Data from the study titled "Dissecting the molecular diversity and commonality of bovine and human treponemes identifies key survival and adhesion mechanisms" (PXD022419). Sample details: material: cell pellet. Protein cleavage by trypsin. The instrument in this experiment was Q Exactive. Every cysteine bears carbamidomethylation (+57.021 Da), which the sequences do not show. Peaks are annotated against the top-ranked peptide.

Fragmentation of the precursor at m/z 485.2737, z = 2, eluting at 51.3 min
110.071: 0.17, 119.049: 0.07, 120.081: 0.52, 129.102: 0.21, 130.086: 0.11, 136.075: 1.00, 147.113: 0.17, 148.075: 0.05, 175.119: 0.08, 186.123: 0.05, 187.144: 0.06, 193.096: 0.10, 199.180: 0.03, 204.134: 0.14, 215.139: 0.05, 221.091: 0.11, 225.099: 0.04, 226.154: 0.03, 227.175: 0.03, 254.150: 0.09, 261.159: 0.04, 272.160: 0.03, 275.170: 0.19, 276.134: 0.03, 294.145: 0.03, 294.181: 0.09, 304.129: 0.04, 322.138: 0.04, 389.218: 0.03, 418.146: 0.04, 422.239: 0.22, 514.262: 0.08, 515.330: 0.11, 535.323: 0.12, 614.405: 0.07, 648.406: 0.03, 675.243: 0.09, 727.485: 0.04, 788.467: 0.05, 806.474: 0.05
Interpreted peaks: imm(F) at 120.08, y1-H2O at 129.10, y1-NH3 at 130.09, imm(Y) at 136.08, y1 at 147.11, y2-H2O at 186.12, int. TL-CO at 187.14, a2 at 193.10, int. LI-CO at 199.18, y2 at 204.13, int. TL at 215.14, b2 at 221.09, int. LI at 227.18, int. GTL-H2O at 254.15, int. IF at 261.16, int. GTL at 272.16, y3 at 275.17, int. FAG at 276.13, a3 at 294.15, b3-H2O at 304.13, b3 at 322.14, int. IFAG at 389.22, y4 at 422.24, y5 at 535.32, y6 at 648.41, y8-H2O at 788.47, y8 at 806.47
First choice: YGTLIFAGK
Match probability: 0.99
Not ruled out: none
Modified residues: none
Chemical formula: C47H72N10O12
Theoretical neutral mass: 968.5331 Da
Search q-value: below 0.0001
Protein match: ABC3 transporter permease protein domain-containing protein (HMPREF9195_02081, A0AA87NNP9)
Position in protein: 108-116
Observed mass: 968.533 Da
Residues whose order the peaks leave open: none